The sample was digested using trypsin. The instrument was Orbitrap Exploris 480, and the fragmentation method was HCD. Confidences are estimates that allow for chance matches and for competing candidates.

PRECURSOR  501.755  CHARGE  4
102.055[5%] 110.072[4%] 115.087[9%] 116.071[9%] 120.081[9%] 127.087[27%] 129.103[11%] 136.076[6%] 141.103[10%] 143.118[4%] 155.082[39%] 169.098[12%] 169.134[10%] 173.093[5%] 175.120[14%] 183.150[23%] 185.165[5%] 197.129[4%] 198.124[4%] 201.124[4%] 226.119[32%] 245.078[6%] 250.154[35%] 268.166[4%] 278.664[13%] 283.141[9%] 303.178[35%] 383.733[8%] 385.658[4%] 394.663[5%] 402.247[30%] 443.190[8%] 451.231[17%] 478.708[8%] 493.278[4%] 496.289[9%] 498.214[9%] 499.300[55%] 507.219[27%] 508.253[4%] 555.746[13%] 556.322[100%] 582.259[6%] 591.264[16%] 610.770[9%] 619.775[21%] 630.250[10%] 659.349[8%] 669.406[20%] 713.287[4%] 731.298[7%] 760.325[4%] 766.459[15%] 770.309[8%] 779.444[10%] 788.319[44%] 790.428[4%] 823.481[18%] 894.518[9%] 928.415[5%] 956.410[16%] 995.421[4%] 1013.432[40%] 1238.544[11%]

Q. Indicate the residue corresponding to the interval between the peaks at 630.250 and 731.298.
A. The difference is 101.048, which corresponds to threonine (T), residue mass 101.048.

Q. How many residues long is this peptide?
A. 22 residues long.

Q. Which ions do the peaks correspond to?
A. y1 at 175.120, y3 at 303.178, y4 at 402.247, y5 at 499.300, y5^2 at 250.154, y6 at 556.322, y6^2 at 278.664, y7 at 669.406, y8 at 766.459, y8^2 at 383.733, y9 at 823.481, y10 at 894.518, y11^2 at 496.289, b6 at 630.250, b7 at 731.298, b8 at 788.319, b8^2 at 394.663, b9^2 at 443.190, b10 at 956.410, b10^2 at 478.708, b11 at 1013.432, b11^2 at 507.219, b12^2 at 555.746, b13^2 at 591.264, b14 at 1238.544, b14^2 at 619.775, b7-H2O at 713.287, b8-H2O at 770.309, b8-H2O^2 at 385.658, b11-H2O at 995.421, b11-H2O^2 at 498.214, b13-H2O^2 at 582.259, b14-H2O^2 at 610.770, a8 at 760.325, a10 at 928.415, internal-GP-CO at 127.087, internal-PA-CO at 141.103, internal-GP at 155.082, internal-PA at 169.098, internal-PV-CO at 169.134, internal-PV at 197.129, internal-GPA at 226.119, internal-GPI at 268.166, internal-GPAG at 283.141, internal-PAGPAG at 451.231, internal-PAGPIG at 493.278, Imm-E at 102.055

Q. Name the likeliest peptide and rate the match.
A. N[Deamidated]GDRGETGPAGPAGPIGPVGAR
Est. probability: 90%

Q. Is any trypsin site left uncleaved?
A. Count: 1. Location: after R4.

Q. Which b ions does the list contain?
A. b6, b7, b8, b9, b10, b11, b12, b13 and b14.